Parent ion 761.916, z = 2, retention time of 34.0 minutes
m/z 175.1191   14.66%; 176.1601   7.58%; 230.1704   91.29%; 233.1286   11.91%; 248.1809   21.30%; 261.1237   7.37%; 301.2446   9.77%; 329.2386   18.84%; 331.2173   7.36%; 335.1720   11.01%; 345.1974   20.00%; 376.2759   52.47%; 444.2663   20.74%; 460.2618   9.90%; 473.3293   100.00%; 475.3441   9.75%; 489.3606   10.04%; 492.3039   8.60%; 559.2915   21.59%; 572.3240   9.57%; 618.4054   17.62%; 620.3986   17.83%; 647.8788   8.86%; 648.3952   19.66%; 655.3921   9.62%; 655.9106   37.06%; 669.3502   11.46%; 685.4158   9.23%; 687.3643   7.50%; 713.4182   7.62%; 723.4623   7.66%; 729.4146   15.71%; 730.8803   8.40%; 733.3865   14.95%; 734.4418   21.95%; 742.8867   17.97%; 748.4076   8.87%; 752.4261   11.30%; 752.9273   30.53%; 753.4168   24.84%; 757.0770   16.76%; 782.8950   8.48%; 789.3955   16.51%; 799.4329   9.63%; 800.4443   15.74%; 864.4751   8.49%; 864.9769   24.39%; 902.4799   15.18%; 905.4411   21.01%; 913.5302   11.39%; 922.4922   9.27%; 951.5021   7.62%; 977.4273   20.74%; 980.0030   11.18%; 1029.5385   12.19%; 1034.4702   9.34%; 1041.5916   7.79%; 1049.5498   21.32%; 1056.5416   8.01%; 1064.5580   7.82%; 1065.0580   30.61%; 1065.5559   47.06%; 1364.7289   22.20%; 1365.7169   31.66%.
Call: (tmt)-DVQSMDELK(tmt) - very high, 99%
Modified residues: a TMT 6/10/11-plex tag on the N-terminus and a TMT 6/10/11-plex tag on K9
Formula: C59[13C]8H113N13[15N]2O22S
Monoisotopic mass: 1521.8114 Da
Share of listed intensity explained: 21%
Bond coverage: 7 of 8
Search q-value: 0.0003
Ions assigned: 230.17 -> tag ion, 345.20 -> b1, 376.28 -> y1, 444.27 -> b2, 489.36 -> y2, 572.32 -> b3, 618.41 -> y3, 864.48 -> y5, 951.50 -> y6, 1034.47 -> b7

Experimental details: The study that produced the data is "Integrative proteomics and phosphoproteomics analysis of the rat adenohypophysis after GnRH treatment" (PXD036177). The sample is from Rattus norvegicus. Conditions of this sample: material: adenohypophysis; multiplexed conditions: negative control and GnRH (gonadorelin) treated. Proteins were proteolysed with trypsin. These are HCD spectra acquired on Q Exactive HF.